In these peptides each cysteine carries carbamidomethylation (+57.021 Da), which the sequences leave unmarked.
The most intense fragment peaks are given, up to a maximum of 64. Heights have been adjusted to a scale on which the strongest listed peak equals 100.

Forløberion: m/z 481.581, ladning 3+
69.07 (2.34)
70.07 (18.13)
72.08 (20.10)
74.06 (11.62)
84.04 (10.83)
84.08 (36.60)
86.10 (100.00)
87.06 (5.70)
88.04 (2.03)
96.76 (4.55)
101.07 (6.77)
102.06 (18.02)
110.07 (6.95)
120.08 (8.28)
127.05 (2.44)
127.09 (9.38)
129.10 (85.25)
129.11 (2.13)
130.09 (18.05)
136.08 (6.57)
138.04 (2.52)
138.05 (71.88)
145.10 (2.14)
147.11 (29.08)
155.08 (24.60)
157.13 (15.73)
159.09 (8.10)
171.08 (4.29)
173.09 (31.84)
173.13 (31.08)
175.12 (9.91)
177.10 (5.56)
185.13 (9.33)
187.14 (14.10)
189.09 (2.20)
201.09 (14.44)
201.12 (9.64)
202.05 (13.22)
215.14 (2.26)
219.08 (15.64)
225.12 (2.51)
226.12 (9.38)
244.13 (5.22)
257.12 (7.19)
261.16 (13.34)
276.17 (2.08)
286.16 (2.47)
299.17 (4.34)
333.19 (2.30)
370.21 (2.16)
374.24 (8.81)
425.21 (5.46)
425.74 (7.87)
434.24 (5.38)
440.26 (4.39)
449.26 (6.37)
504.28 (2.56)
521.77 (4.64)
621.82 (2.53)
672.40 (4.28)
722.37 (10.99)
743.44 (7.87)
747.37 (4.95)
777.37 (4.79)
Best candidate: AETVDKDHITWK (prob. 90%)
Mods: none | Calculated monoisotopic mass: 1441.7201 Da | Intensity explained: 49% | Measured neutral mass: 1441.721 Da | Order not shown by the fragments: A1-E2, T3-V4, D5-I9
Interpreted peaks:
immonium V 72.08
y(1)++ 74.06
immonium E-H2O 84.04
immonium K-NH3 84.08
immonium L/I 86.10
immonium D 88.04
immonium E 102.06
immonium H 110.07
y(1)-H2O 129.10
y(1)-NH3 130.09
y(1) 147.11
immonium W 159.09
a(2) 173.09
b(2) 201.09
y(2) 333.19
y(3) 434.24
y(8)++ 521.77
y(10)++ 621.82

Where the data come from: Sample species: Trichoplax sp. H2. Sample details: material: whole animals. Digest: trypsin. For these measurements the instrument was Q Exactive and fragmentation was done by HCD.